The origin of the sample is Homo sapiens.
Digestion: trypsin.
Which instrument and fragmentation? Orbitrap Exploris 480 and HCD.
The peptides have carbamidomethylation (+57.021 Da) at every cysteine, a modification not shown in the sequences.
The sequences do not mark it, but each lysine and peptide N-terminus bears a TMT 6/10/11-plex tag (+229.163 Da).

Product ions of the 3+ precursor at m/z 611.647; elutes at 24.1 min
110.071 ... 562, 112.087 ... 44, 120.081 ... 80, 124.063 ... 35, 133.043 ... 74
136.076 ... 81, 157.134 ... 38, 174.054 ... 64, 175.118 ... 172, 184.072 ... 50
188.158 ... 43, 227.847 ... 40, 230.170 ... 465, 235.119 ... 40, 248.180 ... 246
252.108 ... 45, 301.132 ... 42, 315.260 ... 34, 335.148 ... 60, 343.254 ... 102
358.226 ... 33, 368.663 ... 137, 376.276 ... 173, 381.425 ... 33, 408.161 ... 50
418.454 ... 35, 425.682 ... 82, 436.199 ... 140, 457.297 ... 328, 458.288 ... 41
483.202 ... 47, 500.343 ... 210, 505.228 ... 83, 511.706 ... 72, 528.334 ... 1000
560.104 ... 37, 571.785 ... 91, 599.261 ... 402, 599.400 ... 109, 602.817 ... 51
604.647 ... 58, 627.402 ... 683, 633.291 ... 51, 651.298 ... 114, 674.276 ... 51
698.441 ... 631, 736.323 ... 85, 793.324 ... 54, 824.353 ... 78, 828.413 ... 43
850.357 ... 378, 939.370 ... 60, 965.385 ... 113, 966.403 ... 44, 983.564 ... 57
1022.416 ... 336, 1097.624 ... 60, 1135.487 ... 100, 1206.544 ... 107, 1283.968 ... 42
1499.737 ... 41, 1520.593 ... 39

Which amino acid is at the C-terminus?
R, arginine.

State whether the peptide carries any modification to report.
Nope.

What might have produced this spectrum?
LNAVALGDGGHYTCR, 99%

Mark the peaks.
175.118 y1 +R; 335.148 y2 +C; 436.199 y3 +T; 599.261 y4 +Y; 736.323 y5 +H; 368.663 y5++; 850.357 y7 +GG; 425.682 y7++; 965.385 y8 +D; 483.202 y8++; 1022.416 y9 +G; 511.706 y9++; 1135.487 y10 +L; 1206.544 y11 +A; 343.254 b1 +L; 457.297 b2 +N; 528.334 b3 +A; 627.402 b4 +V; 698.441 b5 +A; 983.564 b8 +LGD; 1097.624 b10 +GG; 315.260 a1; 500.343 a3; 252.108 internal GGH; 301.132 internal HY; 110.071 imm. H; 112.087 imm. R-NH3; 133.043 imm. C(cam); 136.076 imm. Y; 230.170 cleaved tag

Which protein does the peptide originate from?
Alpha-1B-glycoprotein (A1BG, P04217), residues 266 to 280.